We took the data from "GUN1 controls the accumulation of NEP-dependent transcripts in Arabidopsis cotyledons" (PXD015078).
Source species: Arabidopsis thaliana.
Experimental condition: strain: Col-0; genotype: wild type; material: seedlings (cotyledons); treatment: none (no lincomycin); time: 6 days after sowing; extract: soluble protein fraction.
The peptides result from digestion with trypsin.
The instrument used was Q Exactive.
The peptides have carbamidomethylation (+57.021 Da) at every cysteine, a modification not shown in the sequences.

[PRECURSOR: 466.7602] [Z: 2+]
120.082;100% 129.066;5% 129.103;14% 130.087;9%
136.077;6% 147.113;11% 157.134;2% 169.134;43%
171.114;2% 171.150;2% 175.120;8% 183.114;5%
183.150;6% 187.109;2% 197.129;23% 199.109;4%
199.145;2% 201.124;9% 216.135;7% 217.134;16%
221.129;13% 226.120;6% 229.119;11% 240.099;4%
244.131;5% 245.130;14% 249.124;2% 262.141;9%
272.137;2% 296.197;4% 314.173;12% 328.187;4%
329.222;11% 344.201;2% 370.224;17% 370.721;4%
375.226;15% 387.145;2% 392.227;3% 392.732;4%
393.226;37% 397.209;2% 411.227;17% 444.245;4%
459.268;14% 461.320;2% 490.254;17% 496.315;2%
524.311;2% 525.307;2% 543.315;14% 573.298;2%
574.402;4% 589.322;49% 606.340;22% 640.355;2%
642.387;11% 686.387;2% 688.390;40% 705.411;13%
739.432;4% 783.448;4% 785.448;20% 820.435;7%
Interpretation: FPVVDLS[+27.9949]K (0.90)
Chemical formula: C44H69N9O13
Monoisotopic mass: 931.5015 Da
Observed mass: 931.506 Da
Stretches of unproven order: none
Peak annotations: 147.113 [y1] | 262.141 [y2] | 375.226 [y3] | 490.254 [y4] | 589.322 [y5] | 688.390 [y6] | 785.448 [y7] | 393.226 [y7^2] | 245.130 [b2] | 344.201 [b3] | 129.103 [y1-H2O] | 130.087 [y1-NH3] | 244.131 [y2-H2O] | 217.134 [a2] | 169.134 [PV-CO internal] | 171.150 [VV-CO internal] | 197.129 [PV internal] | 199.145 [VV internal] | 201.124 [DL-CO internal] | 229.119 [DL internal] | 296.197 [PVV internal] | 314.173 [VVD internal] | 328.187 [VDL internal] | 411.227 [PVVD internal] | 524.311 [PVVDL internal] | 120.082 [Imm-F]